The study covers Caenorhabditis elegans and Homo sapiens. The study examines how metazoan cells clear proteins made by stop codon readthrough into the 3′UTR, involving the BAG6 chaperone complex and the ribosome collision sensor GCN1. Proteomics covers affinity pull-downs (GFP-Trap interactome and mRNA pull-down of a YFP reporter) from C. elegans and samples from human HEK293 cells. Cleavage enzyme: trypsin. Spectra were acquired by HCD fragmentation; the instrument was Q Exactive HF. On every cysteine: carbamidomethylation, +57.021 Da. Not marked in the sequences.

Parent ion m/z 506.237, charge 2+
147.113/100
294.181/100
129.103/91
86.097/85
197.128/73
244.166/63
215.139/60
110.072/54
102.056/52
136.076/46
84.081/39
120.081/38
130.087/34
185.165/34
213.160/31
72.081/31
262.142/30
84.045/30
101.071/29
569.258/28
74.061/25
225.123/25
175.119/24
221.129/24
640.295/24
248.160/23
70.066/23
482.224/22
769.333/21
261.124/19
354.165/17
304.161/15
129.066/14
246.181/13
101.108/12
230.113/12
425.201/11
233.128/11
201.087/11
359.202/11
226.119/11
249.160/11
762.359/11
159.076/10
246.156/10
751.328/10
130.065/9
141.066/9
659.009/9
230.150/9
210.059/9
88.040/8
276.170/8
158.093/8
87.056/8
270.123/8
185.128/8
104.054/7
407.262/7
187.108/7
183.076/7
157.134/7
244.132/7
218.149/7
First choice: ELEASGYDK
Probability correct: 99%
Formula: C43H66N10O18
Theoretical neutral mass: 1010.4557 Da
Share of listed intensity explained: 47%
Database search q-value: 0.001
Protein: Pyruvate kinase (pyk-1, Q7JL40)
Residues: 9-17
Protein's organism: Caenorhabditis elegans
Measured neutral mass: 1010.459 Da
Ions assigned:
147.113/100 "y1"
294.181/100 "?"
129.103/91 "y1-H2O"
86.097/85 "imm L/I"
197.128/73 "?"
244.166/63 "?"
215.139/60 "a2"
110.072/54 "?"
102.056/52 "a1"
136.076/46 "imm Y"
84.081/39 "imm K-NH3"
120.081/38 "?"
130.087/34 "y1-NH3"
185.165/34 "?"
213.160/31 "?"
72.081/31 "?"
262.142/30 "y2"
84.045/30 "imm E-H2O"
101.071/29 "?"
569.258/28 "y5"
74.061/25 "?"
225.123/25 "b2-H2O"
175.119/24 "?"
221.129/24 "?"
640.295/24 "y6"
248.160/23 "?"
70.066/23 "?"
482.224/22 "y4"
769.333/21 "y7"
261.124/19 "?"
354.165/17 "b3-H2O"
304.161/15 "?"
129.066/14 "?"
246.181/13 "?"
101.108/12 "imm K"
230.113/12 "?"
425.201/11 "y3"
233.128/11 "?"
201.087/11 "?"
359.202/11 "?"
226.119/11 "?"
249.160/11 "?"
762.359/11 "?"
159.076/10 "?"
246.156/10 "?"
751.328/10 "y7-H2O"
130.065/9 "?"
141.066/9 "?"
659.009/9 "?"
230.150/9 "?"
210.059/9 "?"
88.040/8 "imm D"
276.170/8 "?"
158.093/8 "?"
87.056/8 "?"
270.123/8 "?"
185.128/8 "?"
104.054/7 "?"
407.262/7 "?"
187.108/7 "?"
183.076/7 "?"
157.134/7 "?"
244.132/7 "y2-H2O"
218.149/7 "?"